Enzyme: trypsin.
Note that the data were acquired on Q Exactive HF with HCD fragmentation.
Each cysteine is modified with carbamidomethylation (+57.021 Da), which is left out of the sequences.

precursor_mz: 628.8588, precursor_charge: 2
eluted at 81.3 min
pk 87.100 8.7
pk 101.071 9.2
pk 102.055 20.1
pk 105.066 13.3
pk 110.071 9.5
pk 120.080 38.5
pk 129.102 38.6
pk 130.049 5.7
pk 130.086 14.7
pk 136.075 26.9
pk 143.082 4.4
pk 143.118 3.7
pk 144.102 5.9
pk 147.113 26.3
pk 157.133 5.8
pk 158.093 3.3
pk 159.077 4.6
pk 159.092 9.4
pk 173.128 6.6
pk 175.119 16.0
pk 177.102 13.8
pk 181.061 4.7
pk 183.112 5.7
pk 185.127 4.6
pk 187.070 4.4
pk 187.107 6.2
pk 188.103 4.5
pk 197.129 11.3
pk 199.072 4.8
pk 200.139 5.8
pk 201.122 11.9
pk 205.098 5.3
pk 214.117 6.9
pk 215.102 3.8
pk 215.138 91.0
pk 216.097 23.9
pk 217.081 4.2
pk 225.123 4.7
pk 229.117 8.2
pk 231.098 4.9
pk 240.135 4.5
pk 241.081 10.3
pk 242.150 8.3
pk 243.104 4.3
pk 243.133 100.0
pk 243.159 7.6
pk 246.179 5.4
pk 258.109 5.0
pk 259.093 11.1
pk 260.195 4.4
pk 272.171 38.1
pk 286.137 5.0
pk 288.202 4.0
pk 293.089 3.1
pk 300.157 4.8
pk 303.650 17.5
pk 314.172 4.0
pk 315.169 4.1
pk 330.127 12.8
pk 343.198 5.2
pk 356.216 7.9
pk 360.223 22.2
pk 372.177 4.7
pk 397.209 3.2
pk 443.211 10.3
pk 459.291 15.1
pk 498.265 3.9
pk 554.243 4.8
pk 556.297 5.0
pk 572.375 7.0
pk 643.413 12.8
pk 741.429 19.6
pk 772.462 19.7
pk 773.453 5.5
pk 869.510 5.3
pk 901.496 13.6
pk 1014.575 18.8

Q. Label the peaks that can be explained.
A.
147.113: y1
246.179: y2
360.223: y3
459.291: y4
572.375: y5
643.413: y6
901.496: y8
1014.575: y9
243.133: b2
356.216: b3
129.102: y1-H2O
130.086: y1-NH3
343.198: y3-NH3
225.123: b2-H2O
215.138: a2
314.172: internal EAL
330.127: internal EEA
372.177: internal ELE
443.211: internal LEEA
102.055: Imm-E

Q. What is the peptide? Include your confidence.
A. {"IELEEALVNVK": "secure, 99%"}

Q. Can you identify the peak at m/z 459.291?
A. Identity of m/z 459.291: y4 - the last 4 residues (VNVK), charge 1+.

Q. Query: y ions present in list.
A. y1, y2, y3, y4, y5, y6, y8 and y9.

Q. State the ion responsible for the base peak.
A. That's b2 at m/z 243.133, in other words the first 2 residues (IE), charge 1+.

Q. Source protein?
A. Coiled-coil domain-containing protein 14 (CCDC14, Q49A88, Homo sapiens), residues 596 to 606.